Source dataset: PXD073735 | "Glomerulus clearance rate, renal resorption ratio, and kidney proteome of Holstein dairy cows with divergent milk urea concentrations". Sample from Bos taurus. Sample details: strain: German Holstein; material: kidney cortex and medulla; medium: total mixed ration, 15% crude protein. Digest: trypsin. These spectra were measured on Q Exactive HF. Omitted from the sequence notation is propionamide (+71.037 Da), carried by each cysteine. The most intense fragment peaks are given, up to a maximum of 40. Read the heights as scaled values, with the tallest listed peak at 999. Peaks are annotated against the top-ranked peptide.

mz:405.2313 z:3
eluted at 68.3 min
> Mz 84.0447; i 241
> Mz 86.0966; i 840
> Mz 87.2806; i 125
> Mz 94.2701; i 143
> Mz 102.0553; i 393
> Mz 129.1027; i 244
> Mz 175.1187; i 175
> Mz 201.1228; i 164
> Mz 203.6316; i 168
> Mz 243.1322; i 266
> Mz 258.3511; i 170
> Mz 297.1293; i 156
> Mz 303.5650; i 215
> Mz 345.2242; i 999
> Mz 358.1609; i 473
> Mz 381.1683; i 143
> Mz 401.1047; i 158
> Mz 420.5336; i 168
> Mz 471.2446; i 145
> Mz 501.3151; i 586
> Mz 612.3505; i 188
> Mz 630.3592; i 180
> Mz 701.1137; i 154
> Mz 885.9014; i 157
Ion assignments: imm(E-H2O) = 84.0447, imm(L/I) = 86.0966, imm(E) = 102.0553, y(1) = 175.1187, b(2) = 243.1322, y(3) = 345.2242, b(3) = 358.1609, b(4) = 471.2446, y(5) = 501.3151, y(6)-H2O = 612.3505, y(6) = 630.3592
Proposed peptide: LEDILEGVGLR
Est. probability: 99%
Mods: none
Chemical formula: C53H92N14O18
Bonds covered: 7 of 10
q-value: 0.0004
Source protein: Haloacid dehalogenase-like hydrolase domain-containing protein 3 (HDHD3, Q5E9D6)
Organism: Bos taurus
Residues whose order the peaks leave open: L1-E2, G7-V8, G9-L10